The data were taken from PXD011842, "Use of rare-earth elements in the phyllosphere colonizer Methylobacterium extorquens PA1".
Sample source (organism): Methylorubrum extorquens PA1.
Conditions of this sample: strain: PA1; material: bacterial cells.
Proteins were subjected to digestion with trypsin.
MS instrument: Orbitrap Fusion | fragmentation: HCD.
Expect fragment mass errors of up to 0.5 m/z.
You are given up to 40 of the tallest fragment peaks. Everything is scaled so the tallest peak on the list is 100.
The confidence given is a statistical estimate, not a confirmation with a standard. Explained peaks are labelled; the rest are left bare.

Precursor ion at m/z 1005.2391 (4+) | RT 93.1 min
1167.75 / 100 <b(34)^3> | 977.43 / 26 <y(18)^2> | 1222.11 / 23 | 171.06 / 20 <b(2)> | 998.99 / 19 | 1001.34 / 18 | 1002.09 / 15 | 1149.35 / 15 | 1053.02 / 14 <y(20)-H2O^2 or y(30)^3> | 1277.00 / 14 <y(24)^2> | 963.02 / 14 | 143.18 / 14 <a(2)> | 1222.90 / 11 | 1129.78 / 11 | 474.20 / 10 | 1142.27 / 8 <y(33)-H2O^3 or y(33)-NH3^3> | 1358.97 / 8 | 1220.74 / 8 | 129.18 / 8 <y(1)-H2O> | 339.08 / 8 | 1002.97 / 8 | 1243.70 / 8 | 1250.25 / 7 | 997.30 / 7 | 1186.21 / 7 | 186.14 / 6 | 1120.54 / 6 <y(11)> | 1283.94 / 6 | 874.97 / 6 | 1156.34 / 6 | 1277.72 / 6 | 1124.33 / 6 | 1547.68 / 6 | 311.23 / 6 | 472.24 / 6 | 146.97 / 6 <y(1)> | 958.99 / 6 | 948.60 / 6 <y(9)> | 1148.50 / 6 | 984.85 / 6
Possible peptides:
1. VAANYGGNDEAANAFKAETGIPVFKFDVGDLASC(cam)EAGIK as its M+1 isotope | 50%